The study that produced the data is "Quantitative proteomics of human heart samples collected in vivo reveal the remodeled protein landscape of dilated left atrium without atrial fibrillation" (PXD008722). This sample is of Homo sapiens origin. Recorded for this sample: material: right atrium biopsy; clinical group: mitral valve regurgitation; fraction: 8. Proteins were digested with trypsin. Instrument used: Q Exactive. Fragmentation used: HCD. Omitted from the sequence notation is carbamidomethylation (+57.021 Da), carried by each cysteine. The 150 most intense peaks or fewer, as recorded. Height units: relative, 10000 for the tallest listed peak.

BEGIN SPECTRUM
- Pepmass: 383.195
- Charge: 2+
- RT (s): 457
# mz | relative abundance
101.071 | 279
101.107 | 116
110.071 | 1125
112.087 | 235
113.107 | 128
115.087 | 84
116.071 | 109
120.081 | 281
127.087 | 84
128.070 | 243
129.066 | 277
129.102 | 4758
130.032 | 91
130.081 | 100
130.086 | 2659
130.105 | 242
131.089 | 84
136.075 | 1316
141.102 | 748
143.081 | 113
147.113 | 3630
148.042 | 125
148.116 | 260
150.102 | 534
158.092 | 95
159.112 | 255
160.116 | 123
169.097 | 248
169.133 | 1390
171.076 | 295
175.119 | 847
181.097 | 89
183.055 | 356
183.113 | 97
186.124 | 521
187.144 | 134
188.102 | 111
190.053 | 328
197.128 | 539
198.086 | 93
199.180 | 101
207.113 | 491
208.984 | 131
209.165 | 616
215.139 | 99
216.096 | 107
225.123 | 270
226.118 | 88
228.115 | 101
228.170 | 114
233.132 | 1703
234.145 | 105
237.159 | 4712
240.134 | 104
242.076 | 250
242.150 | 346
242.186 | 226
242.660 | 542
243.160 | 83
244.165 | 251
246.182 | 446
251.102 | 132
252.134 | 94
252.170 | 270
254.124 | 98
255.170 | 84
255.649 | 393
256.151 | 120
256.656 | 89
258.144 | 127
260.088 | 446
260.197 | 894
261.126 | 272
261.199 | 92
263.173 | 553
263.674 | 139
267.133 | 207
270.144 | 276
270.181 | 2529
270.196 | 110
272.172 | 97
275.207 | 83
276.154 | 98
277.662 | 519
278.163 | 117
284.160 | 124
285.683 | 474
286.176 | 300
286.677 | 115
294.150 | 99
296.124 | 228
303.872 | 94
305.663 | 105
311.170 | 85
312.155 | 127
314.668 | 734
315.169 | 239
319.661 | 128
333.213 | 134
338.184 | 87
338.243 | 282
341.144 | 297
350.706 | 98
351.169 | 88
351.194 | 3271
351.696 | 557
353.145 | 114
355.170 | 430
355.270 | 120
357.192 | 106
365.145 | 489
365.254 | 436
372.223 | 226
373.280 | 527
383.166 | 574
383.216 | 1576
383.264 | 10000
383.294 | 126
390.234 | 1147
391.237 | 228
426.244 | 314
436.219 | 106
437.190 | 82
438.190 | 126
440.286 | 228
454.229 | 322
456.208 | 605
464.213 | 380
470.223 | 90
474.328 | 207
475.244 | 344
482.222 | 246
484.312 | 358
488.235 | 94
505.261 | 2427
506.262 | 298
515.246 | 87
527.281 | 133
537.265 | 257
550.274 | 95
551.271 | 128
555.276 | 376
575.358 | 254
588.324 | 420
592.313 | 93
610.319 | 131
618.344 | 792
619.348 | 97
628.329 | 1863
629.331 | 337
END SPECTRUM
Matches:
1. M(+15.99)LDGSVK | secure
Chemical formula: C31H56N8O12S
Calculated monoisotopic mass: 764.3738 Da
Bond coverage: 6 of 6
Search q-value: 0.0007
Source protein: Talin-2 (TLN2, Q9Y4G6)
Location: 94-100
Measured neutral mass: 764.375 Da
Residues whose order the peaks leave open: none
Peak labels: 101.107: immonium K, 129.102: y1-H2O, 130.086: y1-NH3, 131.089: y1-NH3 isotope, 147.113: y1, 148.116: y1 isotope, 197.128: b2-CH4SO, 228.170: y2-H2O, 233.132: a2, 242.076: int DGS-H2O, 246.182: y2, 260.088: int DGS, 261.126: b2, 312.155: b3-CH4SO, 333.213: y3, 351.194: prec-CH4SO 2+, 351.696: prec-CH4SO 2+ isotope, 372.223: y4-H2O, 390.234: y4, 391.237: y4 isotope, 456.208: b5-CH4SO, 488.235: y5-NH3, 505.261: y5, 506.262: y5 isotope, 555.276: b6-CH4SO, 618.344: y6, 619.348: y6 isotope